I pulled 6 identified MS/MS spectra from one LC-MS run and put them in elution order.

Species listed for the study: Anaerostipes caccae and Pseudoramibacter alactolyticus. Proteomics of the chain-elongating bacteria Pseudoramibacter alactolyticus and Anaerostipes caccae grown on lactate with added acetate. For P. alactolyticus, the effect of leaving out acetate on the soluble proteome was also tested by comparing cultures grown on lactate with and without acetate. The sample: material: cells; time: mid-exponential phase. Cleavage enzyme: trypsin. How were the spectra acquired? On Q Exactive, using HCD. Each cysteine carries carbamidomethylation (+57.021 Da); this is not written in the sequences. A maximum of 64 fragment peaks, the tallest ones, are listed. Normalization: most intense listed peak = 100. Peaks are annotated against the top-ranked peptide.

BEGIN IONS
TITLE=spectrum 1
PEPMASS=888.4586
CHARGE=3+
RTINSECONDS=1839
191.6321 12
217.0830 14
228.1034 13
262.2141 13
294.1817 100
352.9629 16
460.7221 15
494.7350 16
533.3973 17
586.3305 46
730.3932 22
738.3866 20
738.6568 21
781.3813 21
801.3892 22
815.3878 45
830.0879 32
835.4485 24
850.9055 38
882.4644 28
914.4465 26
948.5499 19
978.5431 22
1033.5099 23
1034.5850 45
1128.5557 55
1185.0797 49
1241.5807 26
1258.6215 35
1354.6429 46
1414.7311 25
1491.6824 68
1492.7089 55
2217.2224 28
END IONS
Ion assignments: 294.1817 y2, 835.4485 y7, 1034.5850 y9, 586.3305 y10^2, 217.0830 b2, 1241.5807 b11, 1354.6429 b12, 1491.6824 b13, 914.4465 b16^2, 1128.5557 b20^2, 1185.0797 b21^2, 1258.6215 b22^2
Putative peptide: SEEEAPARLEELHHAKEEGIIFK picked at isotope +1 90%
Monoisotopic mass: 2661.3398 Da | Intensity explained: 51% | Backbone bonds with an ion: 9 of 22 | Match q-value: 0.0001

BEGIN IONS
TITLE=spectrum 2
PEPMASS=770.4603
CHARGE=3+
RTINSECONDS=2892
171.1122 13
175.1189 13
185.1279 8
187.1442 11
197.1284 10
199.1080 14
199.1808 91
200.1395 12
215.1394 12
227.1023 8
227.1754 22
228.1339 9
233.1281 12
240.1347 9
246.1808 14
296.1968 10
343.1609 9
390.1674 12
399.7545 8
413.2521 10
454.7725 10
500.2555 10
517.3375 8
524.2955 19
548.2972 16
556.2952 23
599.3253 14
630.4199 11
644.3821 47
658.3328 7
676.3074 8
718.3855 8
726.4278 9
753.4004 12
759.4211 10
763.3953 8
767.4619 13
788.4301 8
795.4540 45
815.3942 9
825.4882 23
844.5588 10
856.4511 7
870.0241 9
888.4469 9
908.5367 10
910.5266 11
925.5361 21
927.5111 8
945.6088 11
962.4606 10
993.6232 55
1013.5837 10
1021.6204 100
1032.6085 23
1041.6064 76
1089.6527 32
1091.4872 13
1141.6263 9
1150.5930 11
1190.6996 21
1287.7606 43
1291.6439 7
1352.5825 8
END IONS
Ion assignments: 246.1808 y2, 517.3375 y5, 630.4199 y6, 844.5588 y8, 945.6088 y9, 1089.6527 y11, 1190.6996 y12, 1287.7606 y13, 644.3821 y13^2, 870.0241 y17^2, 1041.6064 y21^2, 227.1754 b2, 726.4278 b7, 825.4882 b8, 413.2521 b8^2, 1021.6204 b10, 925.5361 y18-NH3^2, 1032.6085 y21-H2O^2, 199.1808 a2, 993.6232 a10, 171.1122 IG internal, 187.1442 TL-CO internal, 197.1284 VP internal, 199.1080 PT internal, 215.1394 TL internal, 296.1968 VPV internal, 343.1609 PTGS internal
Putative peptide: LIGSAQRVPVPTGSTTLLTAVVK picked at isotope +1 99%
Monoisotopic mass: 2307.3526 Da | Intensity explained: 63% | Backbone bonds with an ion: 12 of 22 | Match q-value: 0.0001

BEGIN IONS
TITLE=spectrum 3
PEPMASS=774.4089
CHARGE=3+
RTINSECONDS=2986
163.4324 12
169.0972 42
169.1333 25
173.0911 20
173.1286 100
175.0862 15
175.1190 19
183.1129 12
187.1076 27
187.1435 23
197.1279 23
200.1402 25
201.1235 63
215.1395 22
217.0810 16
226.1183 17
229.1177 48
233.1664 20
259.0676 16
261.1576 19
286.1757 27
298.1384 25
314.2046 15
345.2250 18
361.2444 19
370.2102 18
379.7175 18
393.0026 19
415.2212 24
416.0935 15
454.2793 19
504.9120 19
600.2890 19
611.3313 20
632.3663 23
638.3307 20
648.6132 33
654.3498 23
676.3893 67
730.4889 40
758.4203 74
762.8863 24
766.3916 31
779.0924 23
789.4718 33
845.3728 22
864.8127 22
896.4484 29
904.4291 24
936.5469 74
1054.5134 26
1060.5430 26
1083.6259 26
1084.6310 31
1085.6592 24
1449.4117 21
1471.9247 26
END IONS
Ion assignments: 361.2444 y3, 676.3893 y6, 789.4718 y7, 936.5469 y8, 1060.5430 y18^2, 201.1235 b2, 314.2046 b3, 766.3916 b13^2, 183.1129 b2-H2O, 173.1286 a2
Putative peptide: SILEEHKMESSIFITVDTLK picked at isotope +1 90%
Monoisotopic mass: 2319.2032 Da | Intensity explained: 28% | Backbone bonds with an ion: 6 of 19 | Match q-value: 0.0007

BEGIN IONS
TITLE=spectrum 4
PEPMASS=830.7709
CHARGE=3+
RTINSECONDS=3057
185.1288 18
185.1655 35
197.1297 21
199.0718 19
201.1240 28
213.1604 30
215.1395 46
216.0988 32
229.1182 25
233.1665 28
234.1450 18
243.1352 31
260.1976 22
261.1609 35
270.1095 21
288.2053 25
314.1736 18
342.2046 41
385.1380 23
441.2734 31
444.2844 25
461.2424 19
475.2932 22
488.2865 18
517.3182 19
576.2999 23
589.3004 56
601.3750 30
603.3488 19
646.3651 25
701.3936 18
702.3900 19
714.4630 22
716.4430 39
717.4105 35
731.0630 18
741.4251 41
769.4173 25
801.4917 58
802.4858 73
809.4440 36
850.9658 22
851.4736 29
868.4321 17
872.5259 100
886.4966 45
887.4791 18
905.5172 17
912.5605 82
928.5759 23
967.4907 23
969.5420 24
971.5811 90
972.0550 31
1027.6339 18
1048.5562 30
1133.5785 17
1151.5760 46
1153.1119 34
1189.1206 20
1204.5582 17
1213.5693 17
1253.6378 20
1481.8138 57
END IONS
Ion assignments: 288.2053 y2, 488.2865 y4, 601.3750 y5, 714.4630 y6, 801.4917 y7, 872.5259 y8, 971.5811 y9, 850.9658 y16^2, 886.4966 y17^2, 1153.1119 y22^2, 185.1288 b2, 1204.5582 b12, 314.1736 IAE internal, 851.4736 y16^2+i
Putative peptide: IADTM(+15.99)GLAGKDDGEKVASLIAELR picked at isotope +1 90%
Monoisotopic mass: 2488.2843 Da | Intensity explained: 26% | Backbone bonds with an ion: 11 of 23 | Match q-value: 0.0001

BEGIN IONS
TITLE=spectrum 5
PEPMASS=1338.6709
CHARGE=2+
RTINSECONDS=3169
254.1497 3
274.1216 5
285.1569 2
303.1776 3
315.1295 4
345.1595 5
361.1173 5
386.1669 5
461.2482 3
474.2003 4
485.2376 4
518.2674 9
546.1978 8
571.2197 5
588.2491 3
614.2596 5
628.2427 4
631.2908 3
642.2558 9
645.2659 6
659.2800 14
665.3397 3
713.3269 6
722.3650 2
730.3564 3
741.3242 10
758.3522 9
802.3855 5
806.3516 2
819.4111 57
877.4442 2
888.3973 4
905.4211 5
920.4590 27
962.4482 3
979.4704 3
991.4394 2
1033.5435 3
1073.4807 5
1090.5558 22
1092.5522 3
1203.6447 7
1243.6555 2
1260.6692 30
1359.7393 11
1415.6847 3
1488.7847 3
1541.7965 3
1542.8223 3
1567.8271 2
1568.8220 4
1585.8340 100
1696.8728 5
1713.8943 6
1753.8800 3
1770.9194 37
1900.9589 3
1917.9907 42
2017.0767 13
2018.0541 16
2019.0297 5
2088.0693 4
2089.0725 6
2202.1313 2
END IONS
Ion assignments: 303.1776 y2, 461.2482 y4, 518.2674 y5, 665.3397 y6, 722.3650 y7, 819.4111 y8, 920.4590 y9, 1033.5435 y10, 1090.5558 y11, 1203.6447 y12, 1260.6692 y13, 1359.7393 y14, 1488.7847 y15, 1585.8340 y16, 1713.8943 y17, 1770.9194 y18, 1917.9907 y19, 2017.0767 y20, 2088.0693 y21, 2202.1313 y22, 274.1216 b2, 345.1595 b3, 474.2003 b4, 588.2491 b5, 659.2800 b6, 758.3522 b7, 905.4211 b8, 962.4482 b9, 1415.6847 b13, 802.3855 y8-NH3, 1243.6555 y13-NH3, 1567.8271 y16-H2O, 1568.8220 y16-NH3, 1696.8728 y17-NH3, 1753.8800 y18-NH3, 877.4442 y18-NH3^2, 1900.9589 y19-NH3, 1092.5522 y22-H2O^2, 571.2197 b5-NH3, 642.2558 b6-NH3, 741.3242 b7-NH3, 888.3973 b8-NH3, 1073.4807 b10-NH3, 631.2908 a6, 730.3564 a7, 285.1569 NAV internal, 315.1295 AEN internal, 361.1173 CAE internal, 386.1669 AENA internal, 2089.0725 y21+i
Putative peptide: LCAENAVFGQPEVGLGITPGFGGTQR picked at isotope +1 99%
Monoisotopic mass: 2674.3173 Da | Intensity explained: 88% | Backbone bonds with an ion: 22 of 25 | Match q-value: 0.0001

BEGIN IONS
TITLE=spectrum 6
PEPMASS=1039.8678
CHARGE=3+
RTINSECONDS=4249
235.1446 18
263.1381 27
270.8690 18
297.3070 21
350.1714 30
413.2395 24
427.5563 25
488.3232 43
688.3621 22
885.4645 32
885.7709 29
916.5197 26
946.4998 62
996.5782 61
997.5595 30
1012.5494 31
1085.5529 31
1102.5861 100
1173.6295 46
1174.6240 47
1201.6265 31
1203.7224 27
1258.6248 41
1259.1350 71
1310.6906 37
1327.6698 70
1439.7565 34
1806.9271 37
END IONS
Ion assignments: 488.3232 y4, 946.4998 y9, 1102.5861 y11, 1173.6295 y12, 1310.6906 y13, 1258.6248 y24^2, 263.1381 b2, 350.1714 b3, 1085.5529 b20^2, 235.1446 a2, 1174.6240 y12+i, 1259.1350 y24^2+i
Putative peptide: YVSLHDAYISVVESLEHAGVANSADVTIR picked at isotope +2 90%
Monoisotopic mass: 3114.5622 Da | Intensity explained: 52% | Backbone bonds with an ion: 8 of 28 | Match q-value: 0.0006